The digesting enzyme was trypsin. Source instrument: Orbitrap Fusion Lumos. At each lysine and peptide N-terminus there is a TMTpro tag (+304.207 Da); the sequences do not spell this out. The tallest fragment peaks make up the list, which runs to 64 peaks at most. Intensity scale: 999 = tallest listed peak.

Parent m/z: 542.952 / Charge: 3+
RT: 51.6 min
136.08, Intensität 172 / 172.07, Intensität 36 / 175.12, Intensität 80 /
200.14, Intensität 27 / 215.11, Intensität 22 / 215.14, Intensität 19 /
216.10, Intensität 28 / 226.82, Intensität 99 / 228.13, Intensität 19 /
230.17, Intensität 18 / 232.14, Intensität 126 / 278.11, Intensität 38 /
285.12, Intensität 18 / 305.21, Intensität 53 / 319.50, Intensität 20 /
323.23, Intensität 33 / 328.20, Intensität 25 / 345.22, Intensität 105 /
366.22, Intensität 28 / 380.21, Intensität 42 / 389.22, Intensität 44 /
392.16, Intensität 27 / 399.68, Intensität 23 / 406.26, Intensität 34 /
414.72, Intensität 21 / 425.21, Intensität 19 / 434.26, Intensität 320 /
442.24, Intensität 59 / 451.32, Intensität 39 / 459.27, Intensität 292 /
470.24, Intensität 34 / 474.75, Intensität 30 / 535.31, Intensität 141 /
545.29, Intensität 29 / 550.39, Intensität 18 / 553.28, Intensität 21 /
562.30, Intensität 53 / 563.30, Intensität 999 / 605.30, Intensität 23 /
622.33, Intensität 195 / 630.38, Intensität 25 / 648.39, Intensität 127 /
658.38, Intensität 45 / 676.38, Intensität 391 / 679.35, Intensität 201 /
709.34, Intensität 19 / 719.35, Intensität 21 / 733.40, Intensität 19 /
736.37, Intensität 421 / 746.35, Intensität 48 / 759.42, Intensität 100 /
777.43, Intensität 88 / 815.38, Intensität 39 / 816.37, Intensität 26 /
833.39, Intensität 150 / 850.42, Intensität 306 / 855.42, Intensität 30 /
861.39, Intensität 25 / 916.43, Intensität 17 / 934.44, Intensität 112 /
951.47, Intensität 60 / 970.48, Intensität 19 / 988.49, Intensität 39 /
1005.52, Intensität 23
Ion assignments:
mz,ion
136.08,Imm-Y
172.07,int NG
175.12,y1
200.14,int NI-CO
215.11,y2-NH3
215.14,int LT
216.10,int TN
228.13,int NI
232.14,y2
278.11,int YN
305.21,intact tag
328.20,y3-NH3
345.22,y3
392.16,int NGGY
406.26,a1
434.26,b1
442.24,y4-NH3
459.27,y4
535.31,a2
545.29,b2-H2O
563.30,b2
605.30,y5-NH3
622.33,y5
648.39,a3
658.38,b3-H2O
676.38,b3
679.35,y6
719.35,y7-NH3
736.37,y7
759.42,b4-H2O
777.43,b4
833.39,y8-NH3
850.42,y8
934.44,y9-NH3
951.47,y9
988.49,b7-NH3
1005.52,b7
Peptide matches:
#1 EELTNGGYNIGR 0.99
PTMs: only the fixed ones
Monoisotopic mass: 1625.8334 Da
Intensity explained: 86%
Backbone bonds with an ion: 11 of 11
Stretches of unproven order: none